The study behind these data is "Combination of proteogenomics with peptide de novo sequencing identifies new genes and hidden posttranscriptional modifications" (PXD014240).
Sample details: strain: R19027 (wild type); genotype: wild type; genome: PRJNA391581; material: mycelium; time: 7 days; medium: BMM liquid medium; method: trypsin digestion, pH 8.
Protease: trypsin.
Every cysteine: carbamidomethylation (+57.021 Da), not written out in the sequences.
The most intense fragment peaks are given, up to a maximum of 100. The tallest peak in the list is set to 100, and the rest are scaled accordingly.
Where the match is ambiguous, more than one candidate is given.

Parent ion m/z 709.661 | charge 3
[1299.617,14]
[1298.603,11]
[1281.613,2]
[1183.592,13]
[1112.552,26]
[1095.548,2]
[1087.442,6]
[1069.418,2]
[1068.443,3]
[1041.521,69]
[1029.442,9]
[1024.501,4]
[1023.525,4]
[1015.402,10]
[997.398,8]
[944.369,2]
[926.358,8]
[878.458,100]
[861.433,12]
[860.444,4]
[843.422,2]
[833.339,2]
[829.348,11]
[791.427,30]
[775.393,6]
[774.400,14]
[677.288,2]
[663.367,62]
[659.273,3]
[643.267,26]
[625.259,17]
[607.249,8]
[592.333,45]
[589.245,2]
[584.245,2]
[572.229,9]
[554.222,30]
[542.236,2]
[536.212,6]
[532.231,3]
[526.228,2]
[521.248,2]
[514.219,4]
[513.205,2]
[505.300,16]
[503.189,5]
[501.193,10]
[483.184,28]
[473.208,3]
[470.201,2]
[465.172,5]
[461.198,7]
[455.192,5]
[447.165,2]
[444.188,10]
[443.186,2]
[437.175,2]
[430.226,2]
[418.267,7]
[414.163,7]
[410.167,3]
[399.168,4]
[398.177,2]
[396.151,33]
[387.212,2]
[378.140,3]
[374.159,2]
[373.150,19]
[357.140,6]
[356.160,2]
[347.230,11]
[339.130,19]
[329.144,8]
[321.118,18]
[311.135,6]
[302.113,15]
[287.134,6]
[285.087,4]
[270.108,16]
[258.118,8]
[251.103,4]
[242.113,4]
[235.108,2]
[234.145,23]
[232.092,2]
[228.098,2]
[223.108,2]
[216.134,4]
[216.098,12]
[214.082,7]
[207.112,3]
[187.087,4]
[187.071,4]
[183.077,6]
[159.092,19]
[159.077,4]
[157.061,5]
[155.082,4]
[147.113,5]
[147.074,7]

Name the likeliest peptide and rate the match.
[-17.0265]-QASSGSAAWDAAYSQASSALSK
Confidence in the match: 0.99

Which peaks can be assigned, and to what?
147.11: y(1)+ +K
234.15: y(2)+ +S
347.23: y(3)+ +L
418.27: y(4)+ +A
505.30: y(5)+ +S
592.33: y(6)+ +S
663.37: y(7)+ +A
791.43: y(8)+ +Q
878.46: y(9)+ +S
1041.52: y(10)+ +Y
1112.55: y(11)+ +A
1183.59: y(12)+ +A
1298.60: y(13)+ +D
183.08: b(2)+ +[-17.0265]-QA
270.11: b(3)+ +S
357.14: b(4)+ +S
414.16: b(5)+ +G
501.19: b(6)+ +S
572.23: b(7)+ +A
643.27: b(8)+ +A
829.35: b(9)+ +W
944.37: b(10)+ +D
1015.40: b(11)+ +A
216.13: y(2)-H2O+
774.40: y(8)-NH3+
387.21: y(8)-H2O++
860.44: y(9)-H2O+
861.43: y(9)-NH3+
1023.53: y(10)-H2O+
1024.50: y(10)-NH3+
1095.55: y(11)-NH3+
1281.61: y(13)-NH3+
339.13: b(4)-H2O+
396.15: b(5)-H2O+
483.18: b(6)-H2O+
554.22: b(7)-H2O+
625.26: b(8)-H2O+
926.36: b(10)-H2O+
997.40: b(11)-H2O+
1068.44: b(12)-H2O+
1069.42: b(12)-NH3+
155.08: a(2)+
242.11: a(3)+
329.14: a(4)+
159.08: int. AS
187.07: int. DA
207.11: int. AY-CO
214.08: int. SSG-H2O
216.10: int. SQ
223.11: int. YS-CO
232.09: int. SSG
235.11: int. AY
251.10: int. YS
287.13: int. SQA
302.11: int. WD
373.15: int. AWD
444.19: int. AAWD
159.09: imm(W)
1299.62: y(13)+ M+1

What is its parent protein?
Beta-glucosidase cel3A (SMACR_05638, A0A8S8ZIP8), residues 26 to 47.

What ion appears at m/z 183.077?
The signal at m/z 183.077 is annotated b(2)+: the first 2 residues (QA), charge 1+.

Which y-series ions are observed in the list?
y1, y2, y3, y4, y5, y6, y7, y8, y9, y10, y11, y12 and y13.